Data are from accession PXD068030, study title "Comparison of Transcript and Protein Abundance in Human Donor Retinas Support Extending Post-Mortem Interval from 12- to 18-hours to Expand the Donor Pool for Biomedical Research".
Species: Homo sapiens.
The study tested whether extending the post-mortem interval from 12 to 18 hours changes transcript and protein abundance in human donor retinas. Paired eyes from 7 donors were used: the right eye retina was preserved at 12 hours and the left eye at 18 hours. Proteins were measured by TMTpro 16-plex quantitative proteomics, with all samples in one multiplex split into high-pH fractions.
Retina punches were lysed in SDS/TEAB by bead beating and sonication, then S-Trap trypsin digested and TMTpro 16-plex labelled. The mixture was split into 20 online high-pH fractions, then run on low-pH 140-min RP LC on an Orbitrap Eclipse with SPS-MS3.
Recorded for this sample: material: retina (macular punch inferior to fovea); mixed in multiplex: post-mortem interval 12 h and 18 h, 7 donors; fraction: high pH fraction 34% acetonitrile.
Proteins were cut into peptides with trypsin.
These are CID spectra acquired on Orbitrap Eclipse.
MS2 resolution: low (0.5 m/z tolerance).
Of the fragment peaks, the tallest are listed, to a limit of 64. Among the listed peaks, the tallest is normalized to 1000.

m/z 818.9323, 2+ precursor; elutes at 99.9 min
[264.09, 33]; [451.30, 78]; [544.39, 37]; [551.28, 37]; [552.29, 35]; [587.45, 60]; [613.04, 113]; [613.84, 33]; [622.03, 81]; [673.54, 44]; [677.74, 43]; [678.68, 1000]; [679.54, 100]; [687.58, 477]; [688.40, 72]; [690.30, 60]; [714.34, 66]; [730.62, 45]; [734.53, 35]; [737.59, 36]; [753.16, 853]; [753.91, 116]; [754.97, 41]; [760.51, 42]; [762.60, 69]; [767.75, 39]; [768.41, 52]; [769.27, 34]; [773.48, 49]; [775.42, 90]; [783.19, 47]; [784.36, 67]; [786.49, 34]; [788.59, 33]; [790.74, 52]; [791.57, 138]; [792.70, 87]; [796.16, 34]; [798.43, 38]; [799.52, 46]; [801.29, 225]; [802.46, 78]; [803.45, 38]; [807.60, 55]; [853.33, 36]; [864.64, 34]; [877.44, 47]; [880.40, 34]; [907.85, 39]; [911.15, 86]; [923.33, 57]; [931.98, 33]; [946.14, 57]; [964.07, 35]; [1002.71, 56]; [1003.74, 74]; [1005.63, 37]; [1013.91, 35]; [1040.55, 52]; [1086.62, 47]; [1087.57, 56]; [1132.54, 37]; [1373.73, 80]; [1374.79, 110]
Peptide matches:
1) [TMTpro]-AALLSYYSSLMN | 0.75
Identified fragments:
| m/z | ion |
|---|---|
| 264.09 | y2 |
| 551.28 | y5 |
| 673.54 | b4 |
| 714.34 | y6 |
| 760.51 | b5 |
| 877.44 | y7 |
| 1086.62 | b7 |
| 1373.73 | b10 |